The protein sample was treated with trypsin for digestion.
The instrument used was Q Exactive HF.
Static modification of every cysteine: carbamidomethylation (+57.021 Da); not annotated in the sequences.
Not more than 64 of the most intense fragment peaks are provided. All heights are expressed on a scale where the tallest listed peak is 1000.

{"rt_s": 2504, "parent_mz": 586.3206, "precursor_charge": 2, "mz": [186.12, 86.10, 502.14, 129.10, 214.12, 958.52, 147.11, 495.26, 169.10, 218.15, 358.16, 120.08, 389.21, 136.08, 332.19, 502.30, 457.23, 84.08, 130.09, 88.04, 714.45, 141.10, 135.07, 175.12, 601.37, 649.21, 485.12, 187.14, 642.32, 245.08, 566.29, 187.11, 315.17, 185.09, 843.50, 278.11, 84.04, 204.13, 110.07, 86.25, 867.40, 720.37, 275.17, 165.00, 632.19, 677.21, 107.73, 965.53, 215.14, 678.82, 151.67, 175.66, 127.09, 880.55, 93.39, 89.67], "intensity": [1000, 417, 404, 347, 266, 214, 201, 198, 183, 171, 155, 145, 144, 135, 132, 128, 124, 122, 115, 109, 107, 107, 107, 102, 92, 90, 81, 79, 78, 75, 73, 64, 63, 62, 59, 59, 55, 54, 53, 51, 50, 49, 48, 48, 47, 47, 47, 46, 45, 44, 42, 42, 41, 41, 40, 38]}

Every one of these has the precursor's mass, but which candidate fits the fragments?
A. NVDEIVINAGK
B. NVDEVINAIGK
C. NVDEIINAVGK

Answer: A
The b and y ions that match come to 10 for A, 7 for B and 7 for C.

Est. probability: 99%
Fragment annotation: 186.12 a2, 86.10 imm. L/I, 129.10 y1-18, 214.12 b2, 958.52 y9, 147.11 y1, 358.16 int DEI, 389.21 y4, 502.30 y5, 457.23 int VDEI, 84.08 imm. K-17, 130.09 y1-17, 88.04 imm. D, 714.45 y7, 601.37 y6, 245.08 int DE, 187.11 y2-17, 843.50 y8, 84.04 imm. E-18, 204.13 y2, 275.17 y3